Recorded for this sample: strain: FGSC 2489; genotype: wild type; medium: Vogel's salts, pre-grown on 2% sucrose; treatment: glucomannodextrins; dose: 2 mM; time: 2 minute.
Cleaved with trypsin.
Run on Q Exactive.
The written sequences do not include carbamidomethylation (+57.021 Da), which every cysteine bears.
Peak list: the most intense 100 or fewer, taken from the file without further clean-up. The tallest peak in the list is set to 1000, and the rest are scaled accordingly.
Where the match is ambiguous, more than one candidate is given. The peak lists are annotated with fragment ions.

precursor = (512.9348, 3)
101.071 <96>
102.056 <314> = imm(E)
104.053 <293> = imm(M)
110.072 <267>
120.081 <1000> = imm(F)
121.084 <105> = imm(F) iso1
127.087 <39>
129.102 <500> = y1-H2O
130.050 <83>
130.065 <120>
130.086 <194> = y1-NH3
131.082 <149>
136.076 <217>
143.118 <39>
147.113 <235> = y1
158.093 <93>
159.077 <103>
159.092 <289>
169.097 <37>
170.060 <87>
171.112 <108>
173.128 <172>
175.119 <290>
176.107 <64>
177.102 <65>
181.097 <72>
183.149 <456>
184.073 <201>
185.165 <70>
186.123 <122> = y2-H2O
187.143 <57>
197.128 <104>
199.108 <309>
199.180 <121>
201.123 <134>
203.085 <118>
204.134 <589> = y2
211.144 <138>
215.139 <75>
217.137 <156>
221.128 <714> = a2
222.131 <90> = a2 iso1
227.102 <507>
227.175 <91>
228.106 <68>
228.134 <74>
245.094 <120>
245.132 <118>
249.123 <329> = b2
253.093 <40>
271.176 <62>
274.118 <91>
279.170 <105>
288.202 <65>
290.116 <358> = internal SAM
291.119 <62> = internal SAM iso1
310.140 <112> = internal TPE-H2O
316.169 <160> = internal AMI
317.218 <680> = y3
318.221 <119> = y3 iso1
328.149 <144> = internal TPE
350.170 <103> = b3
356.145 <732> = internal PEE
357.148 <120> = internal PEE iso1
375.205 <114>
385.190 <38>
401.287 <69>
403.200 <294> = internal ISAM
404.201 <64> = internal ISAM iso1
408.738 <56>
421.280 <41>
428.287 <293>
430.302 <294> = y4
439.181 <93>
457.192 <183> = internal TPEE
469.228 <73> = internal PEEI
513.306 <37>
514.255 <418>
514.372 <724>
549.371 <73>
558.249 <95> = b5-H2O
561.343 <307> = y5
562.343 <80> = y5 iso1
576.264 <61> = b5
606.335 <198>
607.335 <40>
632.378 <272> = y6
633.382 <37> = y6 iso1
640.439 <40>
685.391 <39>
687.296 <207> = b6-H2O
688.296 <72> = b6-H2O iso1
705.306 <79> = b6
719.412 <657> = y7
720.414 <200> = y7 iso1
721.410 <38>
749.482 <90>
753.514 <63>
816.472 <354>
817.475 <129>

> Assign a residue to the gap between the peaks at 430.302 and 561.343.
That is a gap of 131.041, so it matches methionine (M) (residue mass 131.040).

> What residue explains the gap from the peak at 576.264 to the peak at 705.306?
It works out to 129.042, which fits glutamate (E) (residue mass 129.043).

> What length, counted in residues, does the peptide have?
14 amino acid residues.

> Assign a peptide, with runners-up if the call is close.
TFTPEEISAMILGK [near certain]

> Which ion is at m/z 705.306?
The ion b6 gives the peak at m/z 705.306; it corresponds to the first 6 residues (TFTPEE), charge 1+.

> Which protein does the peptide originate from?
Endoplasmic reticulum chaperone BiP (grp78, P78695), residues 148 to 161.

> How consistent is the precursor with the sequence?
m/z (calc) = 512.9375; error = -5.2 ppm.

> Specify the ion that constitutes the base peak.
That's imm(F) at m/z 120.081, in other words the immonium ion of phenylalanine.